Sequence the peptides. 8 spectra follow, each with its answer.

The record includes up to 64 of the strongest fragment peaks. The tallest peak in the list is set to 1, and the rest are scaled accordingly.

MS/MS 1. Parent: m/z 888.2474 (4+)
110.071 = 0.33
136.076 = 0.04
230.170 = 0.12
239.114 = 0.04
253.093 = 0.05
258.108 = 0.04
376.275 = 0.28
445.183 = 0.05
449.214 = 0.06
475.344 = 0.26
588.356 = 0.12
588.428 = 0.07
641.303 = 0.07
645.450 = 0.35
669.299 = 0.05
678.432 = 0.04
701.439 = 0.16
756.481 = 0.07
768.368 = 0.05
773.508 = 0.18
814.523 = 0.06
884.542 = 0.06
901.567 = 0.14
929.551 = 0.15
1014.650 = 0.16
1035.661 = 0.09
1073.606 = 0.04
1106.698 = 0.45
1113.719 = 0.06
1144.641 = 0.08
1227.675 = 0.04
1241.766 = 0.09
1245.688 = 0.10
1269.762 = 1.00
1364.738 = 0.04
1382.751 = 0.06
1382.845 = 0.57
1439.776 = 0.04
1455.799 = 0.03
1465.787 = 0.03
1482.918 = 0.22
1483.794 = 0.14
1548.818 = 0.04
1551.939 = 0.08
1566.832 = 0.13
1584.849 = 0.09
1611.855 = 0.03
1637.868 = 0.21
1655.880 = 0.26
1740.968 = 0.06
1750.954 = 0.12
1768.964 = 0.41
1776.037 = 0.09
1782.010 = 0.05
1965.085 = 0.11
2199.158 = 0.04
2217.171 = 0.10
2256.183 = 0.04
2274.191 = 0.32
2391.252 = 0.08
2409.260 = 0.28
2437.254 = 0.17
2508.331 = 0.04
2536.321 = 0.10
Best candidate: [TMT6plex]-STGLILDSGATHTTAIPVHDGYVLQQGIVK[TMT6plex] (firm, 99%)
Fragment annotation: 110.07 [immonium H] | 136.08 [immonium Y] | 230.17 [intact tag] | 239.11 [int(TH)] | 253.09 [int(HD)] | 376.28 [y1] | 449.21 [int(PVHD)] | 475.34 [y2] | 588.36 [b4] | 588.43 [y3] | 645.45 [y4] | 669.30 [int(PVHDGY)] | 701.44 [b5] | 756.48 [y5-17] | 773.51 [y5] | 814.52 [b6] | 884.54 [y6-17] | 901.57 [y6] | 929.55 [b7] | 1014.65 [y7] | 1073.61 [b9] | 1113.72 [y8] | 1144.64 [b10] | 1227.68 [b11-18] | 1245.69 [b11] | 1364.74 [b12-18] | 1382.75 [b12] | 1455.80 [a13] | 1465.79 [b13-18] | 1483.79 [b13] | 1566.83 [b14-18] | 1584.85 [b14] | 1637.87 [b15-18] | 1655.88 [b15] | 1740.97 [a16] | 1750.95 [b16-18] | 1768.96 [b16] | 1782.01 [y14] | 1965.09 [b18] | 2199.16 [b20-18] | 2217.17 [b20] | 2256.18 [b21-18] | 2274.19 [b21] | 2409.26 [a22] | 2437.25 [b22] | 2508.33 [a23] | 2536.32 [b23]

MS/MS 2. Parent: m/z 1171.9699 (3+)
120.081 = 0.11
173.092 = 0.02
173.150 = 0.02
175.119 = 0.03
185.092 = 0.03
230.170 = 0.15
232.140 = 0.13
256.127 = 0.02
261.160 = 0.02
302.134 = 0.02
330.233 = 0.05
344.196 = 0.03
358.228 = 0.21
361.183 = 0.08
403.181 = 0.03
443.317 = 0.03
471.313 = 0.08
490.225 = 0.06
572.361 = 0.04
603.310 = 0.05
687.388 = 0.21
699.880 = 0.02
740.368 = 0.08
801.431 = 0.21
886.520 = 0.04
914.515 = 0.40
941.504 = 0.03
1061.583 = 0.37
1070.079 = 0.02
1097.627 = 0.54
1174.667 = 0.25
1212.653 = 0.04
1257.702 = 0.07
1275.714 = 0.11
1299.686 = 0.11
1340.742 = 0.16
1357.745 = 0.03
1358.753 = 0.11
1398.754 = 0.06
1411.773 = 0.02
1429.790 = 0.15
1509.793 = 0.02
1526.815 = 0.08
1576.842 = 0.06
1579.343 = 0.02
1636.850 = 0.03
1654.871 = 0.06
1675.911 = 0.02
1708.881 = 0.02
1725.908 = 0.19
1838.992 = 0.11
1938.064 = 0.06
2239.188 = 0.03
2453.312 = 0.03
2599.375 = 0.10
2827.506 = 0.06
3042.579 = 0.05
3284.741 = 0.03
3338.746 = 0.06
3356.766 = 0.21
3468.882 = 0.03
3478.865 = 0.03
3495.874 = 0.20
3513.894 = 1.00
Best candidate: [TMT6plex]-QITDNIFLTTAEVIAQQVSDK[TMT6plex]HLEEGR (firm, 99%)
Fragment annotation: 120.08 [immonium F] | 173.09 [int(TA)] | 175.12 [y1] | 230.17 [intact tag] | 232.14 [y2] | 261.16 [int(IF)] | 302.13 [int(TAE)] | 330.23 [a1] | 358.23 [b1] | 361.18 [y3] | 403.18 [int(TTAE)] | 443.32 [a2] | 471.31 [b2] | 490.23 [y4] | 572.36 [b3] | 603.31 [y5] | 687.39 [b4] | 699.88 [y10(2+)] | 740.37 [y6] | 801.43 [b5] | 886.52 [a6] | 914.52 [b6] | 1061.58 [b7] | 1097.63 [y7] | 1174.67 [b8] | 1212.65 [y8] | 1257.70 [b9-18] | 1275.71 [b9] | 1299.69 [y9] | 1358.75 [b10-18] | 1398.75 [y10] | 1429.79 [b11-18] | 1509.79 [y11-17] | 1526.82 [y11] | 1576.84 [b12] | 1636.85 [y12-18] | 1654.87 [y12] | 1675.91 [b13] | 1708.88 [y13-17] | 1725.91 [y13] | 1838.99 [y14] | 1938.06 [y15] | 2239.19 [y18] | 2453.31 [y20] | 2827.51 [y23] | 3513.89 [precursor]

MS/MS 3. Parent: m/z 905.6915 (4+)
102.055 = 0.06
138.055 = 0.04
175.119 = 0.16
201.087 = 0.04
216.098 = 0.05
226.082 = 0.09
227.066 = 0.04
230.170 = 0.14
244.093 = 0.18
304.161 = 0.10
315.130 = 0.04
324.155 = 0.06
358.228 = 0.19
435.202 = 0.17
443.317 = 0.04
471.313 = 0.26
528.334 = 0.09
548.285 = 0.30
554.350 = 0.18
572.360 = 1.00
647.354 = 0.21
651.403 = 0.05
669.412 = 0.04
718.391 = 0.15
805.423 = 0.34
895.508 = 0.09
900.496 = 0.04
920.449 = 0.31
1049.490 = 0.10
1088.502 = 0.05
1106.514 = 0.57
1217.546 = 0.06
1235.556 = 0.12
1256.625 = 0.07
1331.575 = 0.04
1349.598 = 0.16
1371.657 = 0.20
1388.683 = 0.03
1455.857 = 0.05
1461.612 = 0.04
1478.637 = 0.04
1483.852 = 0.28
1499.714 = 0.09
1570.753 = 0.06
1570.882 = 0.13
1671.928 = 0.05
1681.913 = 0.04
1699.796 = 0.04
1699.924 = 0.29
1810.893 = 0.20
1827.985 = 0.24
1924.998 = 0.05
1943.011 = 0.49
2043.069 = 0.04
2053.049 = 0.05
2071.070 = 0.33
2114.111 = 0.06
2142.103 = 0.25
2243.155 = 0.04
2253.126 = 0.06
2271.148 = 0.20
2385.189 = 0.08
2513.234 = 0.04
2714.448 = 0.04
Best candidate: [TMT6plex]-QLTPPEGSSK[TMT6plex]SEQDQAENEGEDSAVLMER (firm, 99%)
Fragment annotation: 102.06 [immonium E] | 175.12 [y1] | 201.09 [int(AE)] | 216.10 [int(QD-28)] | 230.17 [intact tag] | 244.09 [int(QD)] | 304.16 [y2] | 315.13 [int(DQA)] | 324.16 [int(PPE)] | 358.23 [b1] | 435.20 [y3] | 443.32 [a2] | 471.31 [b2] | 548.29 [y4] | 554.35 [b3-18] | 572.36 [b3] | 647.35 [y5] | 651.40 [b4-18] | 669.41 [b4] | 718.39 [y6] | 805.42 [y7] | 895.51 [b6] | 920.45 [y8] | 1049.49 [y9] | 1088.50 [y10-18] | 1106.51 [y10] | 1217.55 [y11-18] | 1235.56 [y11] | 1349.60 [y12] | 1455.86 [a10] | 1461.61 [y13-17] | 1478.64 [y13] | 1483.85 [b10] | 1570.88 [b11] | 1671.93 [a12] | 1681.91 [b12-18] | 1699.92 [b12] | 1827.99 [b13] | 1925.00 [b14-18] | 1943.01 [b14] | 2043.07 [a15] | 2053.05 [b15-18] | 2071.07 [b15] | 2114.11 [a16] | 2142.10 [b16] | 2243.16 [a17] | 2253.13 [b17-18] | 2271.15 [b17] | 2385.19 [b18]

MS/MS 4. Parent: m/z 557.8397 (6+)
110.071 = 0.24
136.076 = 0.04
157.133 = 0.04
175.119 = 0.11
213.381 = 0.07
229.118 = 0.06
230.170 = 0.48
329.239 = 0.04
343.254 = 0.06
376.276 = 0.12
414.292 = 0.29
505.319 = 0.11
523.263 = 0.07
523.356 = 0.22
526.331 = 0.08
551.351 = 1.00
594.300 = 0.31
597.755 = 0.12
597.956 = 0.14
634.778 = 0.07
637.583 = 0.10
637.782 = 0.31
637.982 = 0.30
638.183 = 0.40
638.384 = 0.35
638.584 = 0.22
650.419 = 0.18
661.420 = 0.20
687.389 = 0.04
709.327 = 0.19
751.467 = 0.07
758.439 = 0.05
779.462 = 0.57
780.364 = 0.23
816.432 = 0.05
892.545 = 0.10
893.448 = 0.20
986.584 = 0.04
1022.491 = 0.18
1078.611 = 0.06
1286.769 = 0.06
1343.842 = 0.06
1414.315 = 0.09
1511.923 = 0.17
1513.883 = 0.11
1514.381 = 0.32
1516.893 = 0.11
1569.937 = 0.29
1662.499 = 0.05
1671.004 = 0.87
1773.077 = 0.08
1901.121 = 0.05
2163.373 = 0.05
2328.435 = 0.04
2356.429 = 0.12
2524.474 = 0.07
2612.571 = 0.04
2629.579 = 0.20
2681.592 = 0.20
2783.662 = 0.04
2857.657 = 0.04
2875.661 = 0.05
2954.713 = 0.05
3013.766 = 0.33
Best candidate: [TMT6plex]-VTQEEIK[TMT6plex]K[TMT6plex]EPEK[TMT6plex]PIDREK[TMT6plex] (firm, 99%)
Fragment annotation: 230.17 [intact tag] | 329.24 [b1] | 376.28 [y1] | 505.32 [y2] | 661.42 [y3] | 687.39 [b4] | 758.44 [y4-18] | 816.43 [b5] | 986.58 [y6] | 1286.77 [b7] | 1343.84 [y7] | 1569.94 [y9] | 1773.08 [b9] | 2328.44 [a12] | 2356.43 [b12] | 2681.59 [b15] | 3013.77 [y17]

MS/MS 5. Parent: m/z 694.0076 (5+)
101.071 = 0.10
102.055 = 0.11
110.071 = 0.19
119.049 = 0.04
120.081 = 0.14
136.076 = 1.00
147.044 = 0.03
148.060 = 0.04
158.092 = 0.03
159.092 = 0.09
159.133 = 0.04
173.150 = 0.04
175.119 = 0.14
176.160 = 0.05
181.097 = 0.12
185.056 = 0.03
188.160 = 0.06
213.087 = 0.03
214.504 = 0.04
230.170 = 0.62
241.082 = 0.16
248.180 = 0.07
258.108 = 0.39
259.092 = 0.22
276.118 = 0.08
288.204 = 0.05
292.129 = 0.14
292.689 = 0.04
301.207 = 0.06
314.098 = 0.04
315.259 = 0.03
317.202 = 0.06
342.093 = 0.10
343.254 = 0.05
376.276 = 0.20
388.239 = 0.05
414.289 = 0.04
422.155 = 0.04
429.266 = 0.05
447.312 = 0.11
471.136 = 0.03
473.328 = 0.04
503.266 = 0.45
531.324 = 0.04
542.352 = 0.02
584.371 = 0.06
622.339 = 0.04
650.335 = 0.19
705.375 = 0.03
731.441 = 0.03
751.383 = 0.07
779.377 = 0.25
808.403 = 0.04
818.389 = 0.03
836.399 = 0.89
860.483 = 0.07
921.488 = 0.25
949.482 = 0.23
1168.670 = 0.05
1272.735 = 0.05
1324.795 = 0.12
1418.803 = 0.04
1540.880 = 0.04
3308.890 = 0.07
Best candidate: [TMT6plex]-AQFEQLK[TMT6plex]DGK[TMT6plex]TTVK[TMT6plex]DLSELGSVR (good, 90%)
Fragment annotation: 101.07 [immonium Q] | 102.06 [immonium E] | 120.08 [immonium F] | 158.09 [y1-17] | 175.12 [y1] | 230.17 [intact tag] | 301.21 [b1] | 429.27 [b2] | 531.32 [y5] | 705.38 [b4] | 860.48 [y8] | 1418.80 [b8]

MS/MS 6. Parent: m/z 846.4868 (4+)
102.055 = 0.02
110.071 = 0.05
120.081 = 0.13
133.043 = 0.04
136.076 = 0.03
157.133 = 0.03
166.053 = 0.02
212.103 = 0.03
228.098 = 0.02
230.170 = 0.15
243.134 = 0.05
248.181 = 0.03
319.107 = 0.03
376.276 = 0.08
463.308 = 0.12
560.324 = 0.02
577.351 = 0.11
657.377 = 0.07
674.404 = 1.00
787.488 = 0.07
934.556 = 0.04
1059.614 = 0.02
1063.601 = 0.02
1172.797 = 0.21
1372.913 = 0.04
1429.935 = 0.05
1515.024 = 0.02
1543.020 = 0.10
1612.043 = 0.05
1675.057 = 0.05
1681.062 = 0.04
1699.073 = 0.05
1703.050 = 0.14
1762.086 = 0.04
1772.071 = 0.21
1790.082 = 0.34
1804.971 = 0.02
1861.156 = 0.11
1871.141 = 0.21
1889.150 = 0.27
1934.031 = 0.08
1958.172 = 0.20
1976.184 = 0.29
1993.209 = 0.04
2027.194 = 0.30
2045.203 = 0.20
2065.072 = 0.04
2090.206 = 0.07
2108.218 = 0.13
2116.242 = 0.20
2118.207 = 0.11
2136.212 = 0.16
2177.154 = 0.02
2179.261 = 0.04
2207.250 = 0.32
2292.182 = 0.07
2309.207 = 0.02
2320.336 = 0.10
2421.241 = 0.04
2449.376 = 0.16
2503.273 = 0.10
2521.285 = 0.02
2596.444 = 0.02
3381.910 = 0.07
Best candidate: [TMT6plex]-K[TMT6plex]K[TMT6plex]LDSLGLC[Carbamidomethyl]SVSC[Carbamidomethyl]ALEFIPNSK[TMT6plex] (firm, 99%)
Fragment annotation: 102.06 [immonium E] | 120.08 [immonium F] | 133.04 [immonium C(cam)] | 212.10 [int(PN)] | 230.17 [intact tag] | 243.13 [int(LE)] | 319.11 [int(SC[Carbamidomethyl]A)] | 376.28 [y1] | 463.31 [y2] | 560.32 [y3-17] | 577.35 [y3] | 657.38 [y4-17] | 674.40 [y4] | 787.49 [y5] | 934.56 [y6] | 1059.61 [b13-18(2+)] | 1063.60 [y7] | 1172.80 [b4] | 1372.91 [b6] | 1429.94 [b7] | 1515.02 [a8] | 1543.02 [b8] | 1675.06 [a9] | 1703.05 [b9] | 1762.09 [a10] | 1772.07 [b10-18] | 1790.08 [b10] | 1861.16 [a11] | 1871.14 [b11-18] | 1889.15 [b11] | 1958.17 [b12-18] | 1976.18 [b12] | 2108.22 [a13] | 2118.21 [b13-18] | 2136.21 [b13] | 2179.26 [a14] | 2207.25 [b14] | 2320.34 [b15] | 2421.24 [y20-18] | 2449.38 [b16] | 2596.44 [b17]

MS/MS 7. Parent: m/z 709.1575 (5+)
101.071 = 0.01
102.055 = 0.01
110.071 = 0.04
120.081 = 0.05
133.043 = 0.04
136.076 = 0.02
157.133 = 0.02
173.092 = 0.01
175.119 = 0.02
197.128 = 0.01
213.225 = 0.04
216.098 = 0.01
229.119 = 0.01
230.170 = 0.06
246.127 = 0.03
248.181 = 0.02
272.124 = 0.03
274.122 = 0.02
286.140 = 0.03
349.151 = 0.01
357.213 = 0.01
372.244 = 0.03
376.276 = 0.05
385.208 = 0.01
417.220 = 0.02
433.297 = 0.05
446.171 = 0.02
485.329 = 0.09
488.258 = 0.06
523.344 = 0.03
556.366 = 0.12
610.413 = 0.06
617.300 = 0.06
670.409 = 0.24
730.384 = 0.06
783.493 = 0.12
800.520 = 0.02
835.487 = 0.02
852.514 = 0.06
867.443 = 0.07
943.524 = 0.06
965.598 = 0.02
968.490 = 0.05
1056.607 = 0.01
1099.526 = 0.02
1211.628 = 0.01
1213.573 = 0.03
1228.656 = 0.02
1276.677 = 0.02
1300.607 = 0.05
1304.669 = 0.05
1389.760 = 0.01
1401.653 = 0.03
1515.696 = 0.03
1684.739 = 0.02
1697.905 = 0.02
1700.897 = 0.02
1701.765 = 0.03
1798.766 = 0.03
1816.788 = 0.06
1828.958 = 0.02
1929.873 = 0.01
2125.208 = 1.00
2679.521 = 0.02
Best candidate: [TMT6plex]-AALANLC[Carbamidomethyl]IGDVITAIDGENTSNMTHLEAQNR (firm, 99%)
Fragment annotation: 101.07 [immonium Q] | 102.06 [immonium E] | 110.07 [immonium H] | 133.04 [immonium C(cam)] | 173.09 [int(TA)] | 175.12 [y1] | 216.10 [int(NT)] | 229.12 [int(ID)] | 230.17 [intact tag] | 246.13 [int(LC[Carbamidomethyl]-28)] | 272.12 [int(GDV)] | 274.12 [int(LC[Carbamidomethyl])] | 286.14 [int(IGD)] | 372.24 [b2] | 385.21 [int(IGDV)] | 417.22 [y3] | 446.17 [int(C[Carbamidomethyl]IGD)] | 485.33 [b3] | 488.26 [y4] | 556.37 [b4] | 617.30 [y5] | 670.41 [b5] | 730.38 [y6] | 783.49 [b6] | 867.44 [y7] | 943.52 [b7] | 968.49 [y8] | 1056.61 [b8] | 1099.53 [y9] | 1211.63 [b10-17] | 1213.57 [y10] | 1228.66 [b10] | 1300.61 [y11] | 1401.65 [y12] | 1515.70 [y13] | 1684.74 [y15-17] | 1701.77 [y15] | 1798.77 [y16-18] | 1816.79 [y16] | 1929.87 [y17]

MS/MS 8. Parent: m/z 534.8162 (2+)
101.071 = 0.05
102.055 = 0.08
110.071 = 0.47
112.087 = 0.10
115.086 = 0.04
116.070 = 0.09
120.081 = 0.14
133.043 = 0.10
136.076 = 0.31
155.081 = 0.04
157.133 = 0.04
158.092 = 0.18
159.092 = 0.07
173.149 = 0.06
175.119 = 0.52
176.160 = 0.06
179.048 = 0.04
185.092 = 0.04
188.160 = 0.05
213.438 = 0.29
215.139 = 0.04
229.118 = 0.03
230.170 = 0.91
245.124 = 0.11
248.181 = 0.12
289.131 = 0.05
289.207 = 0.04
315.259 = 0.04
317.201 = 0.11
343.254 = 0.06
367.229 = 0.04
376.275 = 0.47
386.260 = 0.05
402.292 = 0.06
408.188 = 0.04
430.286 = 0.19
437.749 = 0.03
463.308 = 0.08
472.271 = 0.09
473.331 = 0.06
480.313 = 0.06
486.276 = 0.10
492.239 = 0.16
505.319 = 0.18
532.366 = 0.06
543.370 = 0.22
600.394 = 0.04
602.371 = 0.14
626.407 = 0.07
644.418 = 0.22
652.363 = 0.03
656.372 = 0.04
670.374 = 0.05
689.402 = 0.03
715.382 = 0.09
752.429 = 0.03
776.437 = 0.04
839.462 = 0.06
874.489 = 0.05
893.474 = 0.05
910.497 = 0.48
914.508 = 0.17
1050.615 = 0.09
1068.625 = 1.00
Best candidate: [TMT6plex]-SILTYSR (good, 95%)
Fragment annotation: 112.09 [immonium R-17] | 136.08 [immonium Y] | 158.09 [y1-17] | 175.12 [y1] | 230.17 [intact tag] | 245.12 [y2-17] | 289.21 [a1] | 317.20 [b1] | 402.29 [a2] | 408.19 [y3-17] | 430.29 [b2] | 543.37 [b3] | 626.41 [b4-18] | 644.42 [b4] | 752.43 [y6] | 1068.63 [precursor]

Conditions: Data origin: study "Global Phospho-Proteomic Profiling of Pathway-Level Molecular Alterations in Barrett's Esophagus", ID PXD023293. The sample under study is from Homo sapiens. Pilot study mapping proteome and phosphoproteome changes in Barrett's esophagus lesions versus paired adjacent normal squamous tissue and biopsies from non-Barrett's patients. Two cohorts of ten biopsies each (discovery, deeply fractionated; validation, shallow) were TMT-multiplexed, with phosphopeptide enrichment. Peptides were generated by digestion with trypsin. Analysis was carried out on Q Exactive HF-X. Fragments with a clear isotope pattern were recalculated as singly charged ions.